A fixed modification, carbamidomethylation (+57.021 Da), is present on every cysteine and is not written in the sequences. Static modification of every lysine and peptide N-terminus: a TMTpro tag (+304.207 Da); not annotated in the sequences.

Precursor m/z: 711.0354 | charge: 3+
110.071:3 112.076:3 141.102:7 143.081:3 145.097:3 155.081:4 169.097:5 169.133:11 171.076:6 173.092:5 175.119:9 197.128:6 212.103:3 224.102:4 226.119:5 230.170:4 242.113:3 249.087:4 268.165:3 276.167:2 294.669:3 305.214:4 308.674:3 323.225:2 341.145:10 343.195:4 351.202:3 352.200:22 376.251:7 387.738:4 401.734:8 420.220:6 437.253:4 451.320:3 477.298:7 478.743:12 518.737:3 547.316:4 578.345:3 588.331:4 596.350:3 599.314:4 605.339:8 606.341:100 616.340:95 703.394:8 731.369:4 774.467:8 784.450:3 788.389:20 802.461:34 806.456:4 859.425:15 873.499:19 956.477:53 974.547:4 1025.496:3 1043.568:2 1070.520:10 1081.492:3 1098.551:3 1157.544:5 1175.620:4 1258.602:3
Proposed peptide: ATEPVATSNPAGDPVGSTR - 0.99
Mods: only the fixed ones | Molecular formula: C83[13C]7H148N24[15N]2O33 | Source protein: Inverted formin-2 (INF2, Q27J81) | Protein positions: 1010-1028 | Measured neutral mass: 2130.084 Da | Residues the ladder does not order: P14-V15, G16-S17
Peak assignments:
110.071 3 ?
112.076 3 ?
141.102 7 internal PA-CO
143.081 3 ?
145.097 3 internal AT-CO
155.081 4 internal AT-H2O
169.097 5 internal PA
169.133 11 internal PV-CO
171.076 6 ?
173.092 5 internal AT
175.119 9 y1
197.128 6 internal PV
212.103 3 internal NP
224.102 4 ?
226.119 5 internal PAG
230.170 4 ?
242.113 3 ?
249.087 4 ?
268.165 3 internal PVA
276.167 2 y2
294.669 3 ?
305.214 4 tag ion
308.674 3 y6^2+
323.225 2 ?
341.145 10 internal PAGD
343.195 4 ?
351.202 3 ?
352.200 22 ?
376.251 7 b1
387.738 4 ?
401.734 8 ?
420.220 6 y4
437.253 4 ?
451.320 3 ?
477.298 7 b2
478.743 12 y10^2+
518.737 3 ?
547.316 4 ?
578.345 3 a3
588.331 4 b3-H2O
596.350 3 ?
599.314 4 y6-NH3
605.339 8 ?
606.341 100 b3
616.340 95 y6
703.394 8 b4
731.369 4 y7
774.467 8 a5
784.450 3 b5-H2O
788.389 20 y8
802.461 34 b5
806.456 4 ?
859.425 15 y9
873.499 19 b6
956.477 53 y10
974.547 4 b7
1025.496 3 ?
1043.568 2 b8-H2O
1070.520 10 y11
1081.492 3 ?
1098.551 3 ?
1157.544 5 y12
1175.620 4 b9
1258.602 3 y13

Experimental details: Sample origin: Homo sapiens. Protease for the digest: trypsin. Fragmentation by HCD; spectra measured on Orbitrap Exploris 480.